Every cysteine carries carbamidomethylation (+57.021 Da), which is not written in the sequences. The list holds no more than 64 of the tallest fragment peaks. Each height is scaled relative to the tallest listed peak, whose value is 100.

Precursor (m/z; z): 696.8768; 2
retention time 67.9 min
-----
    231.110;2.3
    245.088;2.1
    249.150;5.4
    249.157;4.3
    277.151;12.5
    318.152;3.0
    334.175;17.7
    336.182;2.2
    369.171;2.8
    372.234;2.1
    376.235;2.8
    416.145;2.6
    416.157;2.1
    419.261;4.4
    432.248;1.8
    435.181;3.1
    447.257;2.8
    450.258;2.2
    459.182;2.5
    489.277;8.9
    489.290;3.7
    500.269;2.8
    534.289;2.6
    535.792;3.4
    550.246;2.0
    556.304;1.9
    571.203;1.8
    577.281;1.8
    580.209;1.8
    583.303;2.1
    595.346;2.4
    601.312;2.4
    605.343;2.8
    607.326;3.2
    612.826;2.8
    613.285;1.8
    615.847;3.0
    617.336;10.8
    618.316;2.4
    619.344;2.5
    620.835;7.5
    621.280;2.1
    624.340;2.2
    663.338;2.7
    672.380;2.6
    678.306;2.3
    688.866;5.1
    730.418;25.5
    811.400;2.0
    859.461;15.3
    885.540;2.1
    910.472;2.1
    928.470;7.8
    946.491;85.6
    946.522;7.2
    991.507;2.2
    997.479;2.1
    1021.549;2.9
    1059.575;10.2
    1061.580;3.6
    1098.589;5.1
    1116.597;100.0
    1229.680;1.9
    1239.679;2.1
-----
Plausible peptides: {"YIGISELQNSLR": "99%"}
Modified residues: none
Molecular formula: C61H101N17O20
Monoisotopic mass: 1391.7409 Da
Intensity explained: 69%
Backbone bonds with an ion: 8 of 11
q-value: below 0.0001
Stretches of unproven order: N9-R12
Annotation:
m/z 249.157: a(2)
m/z 277.151: b(2)
m/z 334.175: b(3)
m/z 419.261: a(4)
m/z 447.257: b(4)
m/z 489.277: y(4)
m/z 534.289: b(5)
m/z 617.336: y(5)
m/z 663.338: b(6)
m/z 730.418: y(6)
m/z 859.461: y(7)
m/z 946.491: y(8)
m/z 1059.575: y(9)
m/z 1098.589: y(10)-H2O
m/z 1116.597: y(10)
m/z 1229.680: y(11)

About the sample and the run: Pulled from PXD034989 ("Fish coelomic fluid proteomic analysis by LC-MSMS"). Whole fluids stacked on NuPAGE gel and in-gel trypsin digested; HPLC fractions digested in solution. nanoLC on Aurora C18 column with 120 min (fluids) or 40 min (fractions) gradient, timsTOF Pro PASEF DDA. The proteins had been digested by trypsin. Recorded on timsTOF Pro.